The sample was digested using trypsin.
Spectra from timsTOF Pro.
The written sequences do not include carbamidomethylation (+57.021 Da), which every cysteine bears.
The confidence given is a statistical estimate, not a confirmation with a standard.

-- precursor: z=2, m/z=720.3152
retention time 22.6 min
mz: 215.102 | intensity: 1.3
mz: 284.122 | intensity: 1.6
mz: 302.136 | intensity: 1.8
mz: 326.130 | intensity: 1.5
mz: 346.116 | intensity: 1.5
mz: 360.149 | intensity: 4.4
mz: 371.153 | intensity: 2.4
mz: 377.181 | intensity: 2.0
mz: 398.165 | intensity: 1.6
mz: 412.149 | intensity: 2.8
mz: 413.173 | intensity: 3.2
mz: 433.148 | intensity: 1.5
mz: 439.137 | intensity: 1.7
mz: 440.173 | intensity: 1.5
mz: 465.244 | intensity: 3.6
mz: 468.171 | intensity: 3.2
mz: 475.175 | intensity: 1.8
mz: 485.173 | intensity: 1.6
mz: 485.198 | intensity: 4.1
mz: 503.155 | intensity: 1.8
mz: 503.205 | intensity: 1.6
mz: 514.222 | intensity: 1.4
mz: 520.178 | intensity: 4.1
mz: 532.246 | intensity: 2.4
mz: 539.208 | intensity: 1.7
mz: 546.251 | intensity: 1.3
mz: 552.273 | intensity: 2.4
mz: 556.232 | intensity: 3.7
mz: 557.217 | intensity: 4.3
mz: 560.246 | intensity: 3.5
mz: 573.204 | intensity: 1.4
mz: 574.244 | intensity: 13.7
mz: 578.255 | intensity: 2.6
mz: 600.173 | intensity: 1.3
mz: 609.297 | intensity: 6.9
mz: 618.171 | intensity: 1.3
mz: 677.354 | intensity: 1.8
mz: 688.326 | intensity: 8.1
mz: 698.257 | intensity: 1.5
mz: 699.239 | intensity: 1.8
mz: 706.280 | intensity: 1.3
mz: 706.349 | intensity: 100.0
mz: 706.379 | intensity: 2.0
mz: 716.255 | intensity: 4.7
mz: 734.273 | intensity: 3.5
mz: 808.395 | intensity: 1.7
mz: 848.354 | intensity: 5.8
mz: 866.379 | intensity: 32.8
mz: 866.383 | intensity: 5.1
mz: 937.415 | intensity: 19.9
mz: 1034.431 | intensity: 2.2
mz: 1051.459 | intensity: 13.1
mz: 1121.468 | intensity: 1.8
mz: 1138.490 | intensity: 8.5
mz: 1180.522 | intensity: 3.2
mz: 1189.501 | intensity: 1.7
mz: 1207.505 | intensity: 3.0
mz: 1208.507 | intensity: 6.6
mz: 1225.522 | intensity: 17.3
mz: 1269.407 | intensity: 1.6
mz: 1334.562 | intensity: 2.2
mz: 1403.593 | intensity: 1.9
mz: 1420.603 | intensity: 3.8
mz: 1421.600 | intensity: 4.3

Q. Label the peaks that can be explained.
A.
  215.102 b2
  284.122 b3-H2O
  302.136 b3
  346.116 int NAC
  360.149 int SSNA
  371.153 b4-H2O
  433.148 int SNAC
  465.244 y4
  485.198 b5-H2O
  503.205 b5
  546.251 a6
  552.273 y5
  556.232 b6-H2O
  557.217 b6-NH3
  560.246 int PGSGNF
  574.244 b6
  609.297 y6
  706.280 a7
  706.349 y7
  734.273 b7
  866.383 y8
  937.415 y9
  1034.431 y10-NH3
  1051.459 y10
  1121.468 y11-NH3
  1138.490 y11
  1207.505 y12-H2O
  1225.522 y12

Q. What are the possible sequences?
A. DVSSNACPGSGNFK (secure, 99%)

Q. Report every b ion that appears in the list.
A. b2, b3, b5, b6 and b7.